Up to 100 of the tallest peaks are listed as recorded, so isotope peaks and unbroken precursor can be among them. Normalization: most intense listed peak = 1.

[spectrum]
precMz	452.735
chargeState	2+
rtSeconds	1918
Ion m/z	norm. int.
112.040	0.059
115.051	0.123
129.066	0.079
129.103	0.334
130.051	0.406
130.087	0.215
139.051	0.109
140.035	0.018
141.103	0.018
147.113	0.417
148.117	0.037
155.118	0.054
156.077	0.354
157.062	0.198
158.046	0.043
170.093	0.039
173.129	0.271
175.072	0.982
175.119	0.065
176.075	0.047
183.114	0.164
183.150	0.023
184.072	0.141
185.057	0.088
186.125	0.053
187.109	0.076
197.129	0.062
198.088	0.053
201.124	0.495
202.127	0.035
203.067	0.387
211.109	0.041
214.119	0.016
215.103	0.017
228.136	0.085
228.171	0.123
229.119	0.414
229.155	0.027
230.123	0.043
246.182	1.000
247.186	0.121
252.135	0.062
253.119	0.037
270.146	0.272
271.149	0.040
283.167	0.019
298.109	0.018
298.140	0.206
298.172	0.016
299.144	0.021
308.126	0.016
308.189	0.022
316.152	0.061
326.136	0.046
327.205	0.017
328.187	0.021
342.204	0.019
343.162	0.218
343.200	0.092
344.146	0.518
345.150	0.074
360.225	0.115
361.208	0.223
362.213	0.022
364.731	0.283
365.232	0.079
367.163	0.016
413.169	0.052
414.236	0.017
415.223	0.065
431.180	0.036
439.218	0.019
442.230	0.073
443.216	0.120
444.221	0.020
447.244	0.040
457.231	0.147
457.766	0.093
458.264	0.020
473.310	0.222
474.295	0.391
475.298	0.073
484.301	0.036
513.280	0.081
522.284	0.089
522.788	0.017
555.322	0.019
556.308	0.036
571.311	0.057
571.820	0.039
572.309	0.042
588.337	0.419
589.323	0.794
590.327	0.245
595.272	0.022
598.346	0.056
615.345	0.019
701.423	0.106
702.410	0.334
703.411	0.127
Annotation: y1-H2O (129.103) | y1-NH3 (130.087) | y1 (147.113) | y1 M+1 (148.117) | int SL-CO (173.129) | a2 (175.072) | a2 M+1 (176.075) | int SL-H2O (183.114) | b2-H2O (185.057) | int N(deam)V-CO (187.109) | int SL (201.124) | int SL M+1 (202.127) | b2 (203.067) | int N(deam)V (215.103) | y2-H2O (228.171) | int LD (229.119) | y2-NH3 (229.155) | int LD M+1 (230.123) | y2 (246.182) | y2 M+1 (247.186) | b3-H2O (298.140) | b3-H2O M+1 (299.144) | b3 (316.152) | int IN(deam)V (328.187) | int LDI (342.204) | y3-H2O (343.200) | int DIN(deam) (344.146) | int DIN(deam) M+1 (345.150) | y3 (361.208) | y3 M+1 (362.213) | b4-H2O (413.169) | b4 (431.180) | int DIN(deam)V (443.216) | int DIN(deam)V M+1 (444.221) | int LDIN(deam) (457.231) | y4 (474.295) | y4 M+1 (475.298) | y5-H2O (571.311) | y5 (589.323) | y5 M+1 (590.327) | y6 (702.410) | y6 M+1 (703.411)
Putative peptide: DSLDIN(deam)VK [secure]
Chemical formula: C38H65N9O16
Bonds covered: 6 of 7
Protein: Endophilin-A3 (SH3GL3, Q99963)
Position in protein: 129-136
Protein's organism: Homo sapiens
Observed mass: 903.455 Da

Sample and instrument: The sample under study is from Homo sapiens. The proteins underwent trypsin digestion. Method used for fragmentation: HCD.